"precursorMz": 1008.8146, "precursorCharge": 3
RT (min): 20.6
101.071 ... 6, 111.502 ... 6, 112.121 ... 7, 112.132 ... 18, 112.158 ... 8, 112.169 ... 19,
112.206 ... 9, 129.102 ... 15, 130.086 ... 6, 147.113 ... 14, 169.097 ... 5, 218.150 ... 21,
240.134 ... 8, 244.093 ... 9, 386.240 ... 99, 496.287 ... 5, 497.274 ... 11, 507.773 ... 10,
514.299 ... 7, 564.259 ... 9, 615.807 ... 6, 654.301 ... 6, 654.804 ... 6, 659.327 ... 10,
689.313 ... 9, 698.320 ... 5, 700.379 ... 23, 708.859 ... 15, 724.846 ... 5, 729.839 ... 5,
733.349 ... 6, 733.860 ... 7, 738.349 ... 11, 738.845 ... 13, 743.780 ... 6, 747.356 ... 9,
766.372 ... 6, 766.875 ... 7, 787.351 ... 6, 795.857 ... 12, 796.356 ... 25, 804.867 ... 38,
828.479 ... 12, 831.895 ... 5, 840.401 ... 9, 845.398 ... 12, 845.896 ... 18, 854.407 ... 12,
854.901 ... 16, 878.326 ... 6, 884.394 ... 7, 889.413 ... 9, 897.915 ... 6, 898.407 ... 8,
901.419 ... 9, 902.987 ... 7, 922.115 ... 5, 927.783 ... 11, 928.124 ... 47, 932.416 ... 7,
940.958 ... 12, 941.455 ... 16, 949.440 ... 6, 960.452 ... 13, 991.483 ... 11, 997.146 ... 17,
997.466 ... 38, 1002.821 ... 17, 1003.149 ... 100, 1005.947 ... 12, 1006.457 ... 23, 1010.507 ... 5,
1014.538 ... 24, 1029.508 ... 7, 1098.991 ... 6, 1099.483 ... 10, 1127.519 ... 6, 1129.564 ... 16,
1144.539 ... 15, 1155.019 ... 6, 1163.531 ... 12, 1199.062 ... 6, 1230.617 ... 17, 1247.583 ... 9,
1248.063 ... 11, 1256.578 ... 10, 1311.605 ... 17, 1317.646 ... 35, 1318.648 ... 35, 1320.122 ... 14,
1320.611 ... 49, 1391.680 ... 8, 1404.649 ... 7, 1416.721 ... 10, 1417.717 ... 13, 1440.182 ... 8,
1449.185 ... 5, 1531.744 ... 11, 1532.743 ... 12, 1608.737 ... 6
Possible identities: {"QDGSSNGRVKDYSVDVSTDGEKWQPAAK": "99%"}
PTMs: none
Formula: C127H198N38O48
Intensity explained: 70%
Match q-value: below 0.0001
From protein: beta-galactosidase (Amuc_0824, B2UQC2)
Protein positions: 1188-1215
Taxon: Akkermansia muciniphila
Measured neutral mass: 3023.422 Da
Peaks accounted for: 101.071 a1+; 129.102 y1-H2O+; 130.086 y1-NH3+; 147.113 y1+; 169.097 int(PA); 218.150 y2+; 240.134 int(PAA); 244.093 b2+; 386.240 y4+; 497.274 y5-NH3+; 507.773 y9++; 514.299 y5+; 564.259 b11-NH3++; 615.807 y11++; 654.301 b12++; 654.804 b12++ isotope; 659.327 y12++; 689.313 b13-NH3++; 700.379 y6+; 708.859 y13++; 738.349 b14-H2O++; 738.845 b14-NH3++; 747.356 b14++; 766.372 y14++; 766.875 y14++ isotope; 795.857 b15-H2O++; 796.356 b15-NH3++; 804.867 b15++; 828.479 y7+; 845.398 b16-H2O++; 845.896 b16-NH3++; 854.407 b16++; 854.901 b16++ isotope; 884.394 b9-NH3+; 889.413 b17-NH3++; 897.915 b17++; 901.419 b9+; 927.783 y26+++; 940.958 y17++; 941.455 y17++ isotope; 1002.821 precursor-H2O+++; 1003.149 precursor-NH3+++; 1005.947 b19++; 1006.457 b19++ isotope; 1014.538 y9+; 1029.508 b10+; 1098.991 b21++; 1099.483 b21++ isotope; 1127.519 b11-NH3+; 1129.564 y10+; 1144.539 b11+; 1230.617 y11+; 1311.605 b24-NH3++; 1317.646 y12+; 1318.648 y12+ isotope; 1320.122 b24++; 1416.721 y13+; 1417.717 y13+ isotope; 1440.182 y27-NH3++; 1531.744 y14+; 1532.743 y14+ isotope; 1608.737 b15+

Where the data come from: The sample under study is from Akkermansia muciniphila ATCC BAA-835. Enzyme used for proteolysis: trypsin. For these measurements the instrument was Orbitrap Exploris 480 and fragmentation was done by HCD.